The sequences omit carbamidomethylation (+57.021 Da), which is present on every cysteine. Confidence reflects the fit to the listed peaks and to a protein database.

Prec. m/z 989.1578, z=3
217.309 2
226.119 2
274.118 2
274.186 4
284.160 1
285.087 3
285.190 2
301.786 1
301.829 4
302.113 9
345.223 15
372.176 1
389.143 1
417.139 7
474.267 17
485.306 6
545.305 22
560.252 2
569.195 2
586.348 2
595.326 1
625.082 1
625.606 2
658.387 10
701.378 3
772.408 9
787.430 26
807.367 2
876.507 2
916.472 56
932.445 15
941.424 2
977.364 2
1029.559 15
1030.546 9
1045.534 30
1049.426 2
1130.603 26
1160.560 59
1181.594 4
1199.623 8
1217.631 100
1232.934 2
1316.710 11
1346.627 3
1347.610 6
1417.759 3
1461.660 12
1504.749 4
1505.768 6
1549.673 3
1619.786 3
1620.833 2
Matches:
#1 KGVSITDACIDWDSTVSTLEELAEAVR | very strong, 99%
Calculated mass: 2964.4386 Da; Error: +4.4 ppm; Explained intensity: 88%; Bond coverage: 22 of 26; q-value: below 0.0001; From protein: Phospho-2-dehydro-3-deoxyheptonate aldolase (SMACR_03269, A0A8S9A1B4); Position in protein: 329-355; Taxon: Sordaria macrospora; Precursor neutral mass: 2964.452 Da; Order not shown by the fragments: K1-V3, S4-I5, V26-R27
Identified fragments:
274.118,int DW-CO
274.186,y2
285.190,b3
302.113,int DW
345.223,y3
372.176,int LEE
389.143,int WDS
417.139,int DWD
474.267,y4
485.306,b5
545.305,y5
586.348,b6
658.387,y6
701.378,b7
772.408,b8
787.430,y7
916.472,y8
932.445,b9
1029.559,y9
1045.534,b10
1130.603,y10
1160.560,b11
1199.623,y11-H2O
1217.631,y11
1316.710,y12
1346.627,b12
1417.759,y13
1461.660,b13
1619.786,y15

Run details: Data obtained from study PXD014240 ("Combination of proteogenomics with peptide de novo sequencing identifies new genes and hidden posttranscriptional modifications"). Species sampled: Sordaria macrospora. Sample conditions: strain: R19027 (wild type); genotype: wild type; genome: PRJNA391581; material: mycelium; time: 7 days; medium: BMM liquid medium; method: trypsin digestion, pH 8. The digesting enzyme was trypsin.